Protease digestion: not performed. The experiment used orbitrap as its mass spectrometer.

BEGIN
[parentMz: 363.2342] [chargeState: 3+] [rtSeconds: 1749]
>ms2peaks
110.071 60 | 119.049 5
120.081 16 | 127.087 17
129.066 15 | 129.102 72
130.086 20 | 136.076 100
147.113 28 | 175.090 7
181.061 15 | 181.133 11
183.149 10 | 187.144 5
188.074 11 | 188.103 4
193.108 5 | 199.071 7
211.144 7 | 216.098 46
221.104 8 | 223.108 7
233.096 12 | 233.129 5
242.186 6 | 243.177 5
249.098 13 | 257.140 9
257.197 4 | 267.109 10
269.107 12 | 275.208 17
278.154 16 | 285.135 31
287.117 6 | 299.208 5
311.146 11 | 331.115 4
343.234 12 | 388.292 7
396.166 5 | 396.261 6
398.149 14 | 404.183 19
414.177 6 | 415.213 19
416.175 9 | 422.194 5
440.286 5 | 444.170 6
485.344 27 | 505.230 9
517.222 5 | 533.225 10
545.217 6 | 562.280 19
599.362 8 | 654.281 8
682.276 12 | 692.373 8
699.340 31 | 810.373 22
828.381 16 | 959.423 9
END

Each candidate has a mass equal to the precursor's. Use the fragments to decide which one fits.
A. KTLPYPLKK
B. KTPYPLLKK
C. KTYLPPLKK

Answer: A (KTLPYPLKK).

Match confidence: high, 98%
Fragment annotation:
y1	147.11
y2	275.21
y3	388.29
y4	485.34
y4^2	243.18
b3	343.23
b4	440.29
y1-H2O	129.10
y1-NH3	130.09
y2-H2O	257.20
imm(Y)	136.08